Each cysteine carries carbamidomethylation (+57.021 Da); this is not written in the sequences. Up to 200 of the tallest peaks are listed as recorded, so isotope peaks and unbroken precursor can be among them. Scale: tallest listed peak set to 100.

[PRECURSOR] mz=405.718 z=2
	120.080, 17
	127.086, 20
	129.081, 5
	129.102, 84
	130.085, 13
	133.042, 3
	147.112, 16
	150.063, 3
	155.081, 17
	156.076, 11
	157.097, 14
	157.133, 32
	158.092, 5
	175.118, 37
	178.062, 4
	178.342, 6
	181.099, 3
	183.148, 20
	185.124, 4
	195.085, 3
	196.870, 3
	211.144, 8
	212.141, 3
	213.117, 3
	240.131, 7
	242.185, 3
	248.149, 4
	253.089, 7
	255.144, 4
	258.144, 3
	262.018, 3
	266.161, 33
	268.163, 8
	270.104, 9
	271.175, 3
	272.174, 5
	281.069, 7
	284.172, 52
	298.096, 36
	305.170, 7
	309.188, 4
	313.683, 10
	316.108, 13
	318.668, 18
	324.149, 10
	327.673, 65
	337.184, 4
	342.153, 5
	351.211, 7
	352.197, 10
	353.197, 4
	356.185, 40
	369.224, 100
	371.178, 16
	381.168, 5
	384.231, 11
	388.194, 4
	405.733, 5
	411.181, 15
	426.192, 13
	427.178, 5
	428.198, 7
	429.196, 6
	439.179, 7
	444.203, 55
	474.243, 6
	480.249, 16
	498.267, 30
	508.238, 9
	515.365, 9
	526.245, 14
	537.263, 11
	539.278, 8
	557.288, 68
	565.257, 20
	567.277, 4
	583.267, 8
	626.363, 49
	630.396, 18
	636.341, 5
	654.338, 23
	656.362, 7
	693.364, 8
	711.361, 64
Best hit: VGPLCHK [0.99]
Modified residues: only the fixed ones
Chemical formula: C35H59N11O9S
Monoisotopic mass: 809.4218 Da
Explained intensity: 45%
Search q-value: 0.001
Measured neutral mass: 809.421 Da
Labelled peaks: 129.102 -> a2+, 557.288 -> y4+, 327.673 -> y5++, 711.361 -> y6+, 444.203 -> y3+, 284.172 -> y2+, 356.185 -> y6++, 266.161 -> y2-H2O+, 654.338 -> y5+, 371.178 -> int. PLC, 147.112 -> y1+, 411.181 -> int. LCH, 157.097 -> b2+, 426.192 -> y3-H2O+, 130.085 -> y1-NH3+, 268.163 -> int. GPL, 539.278 -> y4-H2O+, 428.198 -> int. GPLC, 427.178 -> y3-NH3+, 133.042 -> immonium C(cam)

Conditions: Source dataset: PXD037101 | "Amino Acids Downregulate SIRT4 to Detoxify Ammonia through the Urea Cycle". The sample derives from Mus musculus. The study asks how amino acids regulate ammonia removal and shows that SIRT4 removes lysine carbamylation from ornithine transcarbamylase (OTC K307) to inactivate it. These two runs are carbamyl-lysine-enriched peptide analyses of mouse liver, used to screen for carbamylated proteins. Sample conditions: material: liver; extract: carbamyl-lysine peptide immunoenrichment. The protein sample was treated with trypsin for digestion. Instrument = Orbitrap Fusion Lumos; fragmentation = HCD.